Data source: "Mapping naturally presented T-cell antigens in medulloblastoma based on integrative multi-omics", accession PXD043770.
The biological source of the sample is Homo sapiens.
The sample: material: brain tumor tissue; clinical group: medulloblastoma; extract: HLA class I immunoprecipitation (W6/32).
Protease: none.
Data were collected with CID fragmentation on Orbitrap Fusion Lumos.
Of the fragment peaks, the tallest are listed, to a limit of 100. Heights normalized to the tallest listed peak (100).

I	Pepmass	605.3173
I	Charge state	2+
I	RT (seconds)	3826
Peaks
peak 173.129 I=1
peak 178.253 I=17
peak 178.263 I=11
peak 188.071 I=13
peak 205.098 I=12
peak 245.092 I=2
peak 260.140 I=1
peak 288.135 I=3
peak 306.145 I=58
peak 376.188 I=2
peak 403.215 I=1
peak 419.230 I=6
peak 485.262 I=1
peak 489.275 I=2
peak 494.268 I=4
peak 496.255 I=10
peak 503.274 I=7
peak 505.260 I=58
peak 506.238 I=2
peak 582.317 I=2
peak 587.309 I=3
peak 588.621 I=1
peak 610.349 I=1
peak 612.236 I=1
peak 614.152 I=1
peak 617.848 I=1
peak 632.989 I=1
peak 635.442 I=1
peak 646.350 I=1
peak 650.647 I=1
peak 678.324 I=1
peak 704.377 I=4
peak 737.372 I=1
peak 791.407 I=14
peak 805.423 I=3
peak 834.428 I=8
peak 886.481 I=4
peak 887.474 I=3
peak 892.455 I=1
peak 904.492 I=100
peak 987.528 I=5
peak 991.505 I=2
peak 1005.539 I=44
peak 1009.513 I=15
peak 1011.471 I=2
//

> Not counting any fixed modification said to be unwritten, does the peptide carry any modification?
No, none to report.

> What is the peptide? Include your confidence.
SLPEHNLITW (confident, 99%)

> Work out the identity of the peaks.
173.129  a2+
205.098  y1+
288.135  y2-H2O+
306.145  y2+
419.230  y3+
494.268  b9-H2O++
496.255  y8-H2O++
503.274  b9++
505.260  y8++
678.324  b6+
704.377  PEHNLI internal
791.407  b7+
886.481  b8-H2O+
904.492  b8+
987.528  b9-H2O+
991.505  y8-H2O+
1005.539  b9+
1009.513  y8+

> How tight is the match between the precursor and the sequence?
m/z calculated: 605.3168. Resulting error: +0.9 ppm.

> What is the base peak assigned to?
Peak at m/z 904.492, assigned b8+: the first 8 residues (SLPEHNLI), charge 1+.